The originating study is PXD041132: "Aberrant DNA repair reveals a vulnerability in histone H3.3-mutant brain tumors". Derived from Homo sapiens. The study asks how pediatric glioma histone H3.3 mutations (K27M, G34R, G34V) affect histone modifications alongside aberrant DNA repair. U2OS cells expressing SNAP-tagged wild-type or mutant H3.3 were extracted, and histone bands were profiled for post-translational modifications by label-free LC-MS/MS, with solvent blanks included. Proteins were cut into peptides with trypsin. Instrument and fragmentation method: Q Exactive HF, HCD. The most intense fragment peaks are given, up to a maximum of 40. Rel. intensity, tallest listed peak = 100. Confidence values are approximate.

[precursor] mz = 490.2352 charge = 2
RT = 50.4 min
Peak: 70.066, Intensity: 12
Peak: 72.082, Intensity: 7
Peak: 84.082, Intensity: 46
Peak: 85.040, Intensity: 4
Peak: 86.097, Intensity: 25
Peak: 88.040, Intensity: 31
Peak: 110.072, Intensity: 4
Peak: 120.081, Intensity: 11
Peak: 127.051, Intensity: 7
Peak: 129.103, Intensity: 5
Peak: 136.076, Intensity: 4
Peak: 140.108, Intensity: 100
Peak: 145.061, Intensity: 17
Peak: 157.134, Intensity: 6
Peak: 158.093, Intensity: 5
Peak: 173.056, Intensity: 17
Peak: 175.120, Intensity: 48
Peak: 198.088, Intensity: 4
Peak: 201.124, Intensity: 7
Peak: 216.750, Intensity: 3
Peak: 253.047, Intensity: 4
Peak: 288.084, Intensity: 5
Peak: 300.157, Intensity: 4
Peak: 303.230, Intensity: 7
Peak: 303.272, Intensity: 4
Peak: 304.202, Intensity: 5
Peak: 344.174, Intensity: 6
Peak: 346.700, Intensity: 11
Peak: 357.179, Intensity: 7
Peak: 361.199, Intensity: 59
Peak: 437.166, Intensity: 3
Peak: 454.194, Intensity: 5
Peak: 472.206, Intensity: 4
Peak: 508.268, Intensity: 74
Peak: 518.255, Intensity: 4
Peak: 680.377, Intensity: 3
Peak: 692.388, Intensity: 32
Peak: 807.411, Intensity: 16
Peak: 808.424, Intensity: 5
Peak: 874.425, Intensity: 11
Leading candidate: DGDK[Propionyl]FWR - high, 90%
Modified residues: propionylation on K4 | Molecular formula: C45H62N12O13 | Source protein: U6 snRNA-associated Sm-like protein LSm4 (LSM4, Q9Y4Z0) | Protein's organism: Homo sapiens | Measured neutral mass: 978.456 Da
Ions assigned: y3 = 508.27 | y2 = 361.20 | y1 = 175.12 | y4 = 692.39 | a1 = 88.04 | b2 = 173.06 | a2 = 145.06 | y5 = 807.41 | immonium F = 120.08 | y4^2 = 346.70 | internal-GDK[Propionyl] = 357.18 | y2-NH3 = 344.17 | b3 = 288.08 | y1-NH3 = 158.09 | b4-H2O = 454.19 | internal-DK[Propionyl] = 300.16 | b4 = 472.21